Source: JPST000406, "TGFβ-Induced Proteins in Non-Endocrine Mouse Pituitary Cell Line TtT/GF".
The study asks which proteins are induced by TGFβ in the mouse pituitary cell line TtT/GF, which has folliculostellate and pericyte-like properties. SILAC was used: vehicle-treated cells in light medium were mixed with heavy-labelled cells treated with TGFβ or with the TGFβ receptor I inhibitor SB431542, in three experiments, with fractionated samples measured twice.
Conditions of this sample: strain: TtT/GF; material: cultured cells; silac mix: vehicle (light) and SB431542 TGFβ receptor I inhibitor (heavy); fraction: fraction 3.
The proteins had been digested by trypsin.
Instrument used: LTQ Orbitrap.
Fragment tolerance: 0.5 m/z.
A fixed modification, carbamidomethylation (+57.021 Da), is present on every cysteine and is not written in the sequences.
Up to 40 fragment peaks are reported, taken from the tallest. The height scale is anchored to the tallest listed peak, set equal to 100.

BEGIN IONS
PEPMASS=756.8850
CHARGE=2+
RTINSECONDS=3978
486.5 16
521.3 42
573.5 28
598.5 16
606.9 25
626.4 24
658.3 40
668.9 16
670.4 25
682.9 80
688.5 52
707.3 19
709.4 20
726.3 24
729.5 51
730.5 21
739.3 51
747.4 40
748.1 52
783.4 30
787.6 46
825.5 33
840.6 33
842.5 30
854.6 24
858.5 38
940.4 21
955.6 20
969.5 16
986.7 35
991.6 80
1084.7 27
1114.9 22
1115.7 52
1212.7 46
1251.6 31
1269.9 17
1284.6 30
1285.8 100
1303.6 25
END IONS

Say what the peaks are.
486.5 [y4], 573.5 [y5], 688.5 [y6], 787.6 [y7], 858.5 [y8], 986.7 [y9], 1115.7 [y10], 1285.8 [y12], 707.3 [y13^2], 825.5 [b8], 1303.6 [b12], 670.4 [y6-H2O], 969.5 [y9-NH3], 709.4 [b7-NH3], 748.1 [precursor-H2O^2]

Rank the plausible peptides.
1. VQGLEQAVDSFEGK[Label:13C(6)] (very high)

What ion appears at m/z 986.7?
You are looking at y9 at m/z 986.7, which corresponds to the last 9 residues (QAVDSFEGK), charge 1+.

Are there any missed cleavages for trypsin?
None were missed.